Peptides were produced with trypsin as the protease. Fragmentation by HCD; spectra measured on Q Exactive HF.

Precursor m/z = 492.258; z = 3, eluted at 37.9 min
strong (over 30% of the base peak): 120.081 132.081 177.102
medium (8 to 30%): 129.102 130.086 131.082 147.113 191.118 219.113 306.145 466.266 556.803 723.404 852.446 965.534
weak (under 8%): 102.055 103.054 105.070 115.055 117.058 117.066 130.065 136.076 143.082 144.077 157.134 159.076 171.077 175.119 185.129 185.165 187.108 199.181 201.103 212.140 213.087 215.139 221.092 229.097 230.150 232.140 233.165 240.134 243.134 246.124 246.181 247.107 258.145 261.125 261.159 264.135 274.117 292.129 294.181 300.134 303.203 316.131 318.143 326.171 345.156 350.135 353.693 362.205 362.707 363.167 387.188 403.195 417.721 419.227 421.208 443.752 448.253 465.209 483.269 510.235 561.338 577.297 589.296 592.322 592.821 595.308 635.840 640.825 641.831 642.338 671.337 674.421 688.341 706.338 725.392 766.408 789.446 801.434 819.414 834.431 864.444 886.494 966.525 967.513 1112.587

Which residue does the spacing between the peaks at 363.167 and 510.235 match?
The two peaks differ by 147.068; this matches phenylalanine (F), residue mass 147.068.

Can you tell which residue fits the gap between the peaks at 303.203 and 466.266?
The spacing comes out at 163.063. That corresponds to tyrosine (Y), residue mass 163.063.

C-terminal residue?
Lysine, symbol K.

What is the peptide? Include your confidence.
(+57.02)-FSAFLEKEYGVK
Assignment confidence: good

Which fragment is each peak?
102.055 = imm. E, 120.081 = imm. F, 129.102 = y1-H2O, 130.086 = y1-NH3, 131.082 = internal SA-CO, 136.076 = imm. Y, 147.113 = y1, 159.076 = internal SA, 177.102 = a1, 191.118 = internal AF-CO, 215.139 = internal LE-CO, 219.113 = internal AF, 221.092 = internal YG, 230.150 = internal EK-CO, 233.165 = internal FL-CO, 240.134 = internal EK-H2O, 243.134 = internal LE, 246.181 = y2, 258.145 = internal EK, 261.159 = internal FL, 264.135 = a2, 274.117 = b2-H2O, 292.129 = b2, 303.203 = y3, 306.145 = internal SAF, 345.156 = b3-H2O, 350.135 = internal EYG, 353.693 = y6-NH3 2+, 362.205 = y6 2+, 363.167 = b3, 387.188 = internal EKE, 403.195 = internal KEY-H2O, 417.721 = y7-H2O 2+, 419.227 = internal SAFL, 421.208 = internal KEY, 448.253 = y4-H2O, 466.266 = y4, 483.269 = y8 2+, 510.235 = b4, 556.803 = y9 2+, 577.297 = y5-H2O, 592.322 = y10 2+, 592.821 = y10 2+ iso1, 595.308 = y5, 635.840 = y11 2+, 723.404 = y6, 834.431 = y7-H2O, 852.446 = y7, 965.534 = y8

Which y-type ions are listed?
y1, y2, y3, y4, y5, y6, y7, y8, y9, y10 and y11.

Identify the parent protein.
Alpha-1,4 glucan phosphorylase (PYGB, A0A5G2QWP3), residues 551 to 562 (shared; other genes: 12).

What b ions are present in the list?
b2, b3 and b4.

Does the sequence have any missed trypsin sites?
After K7; 1 in total.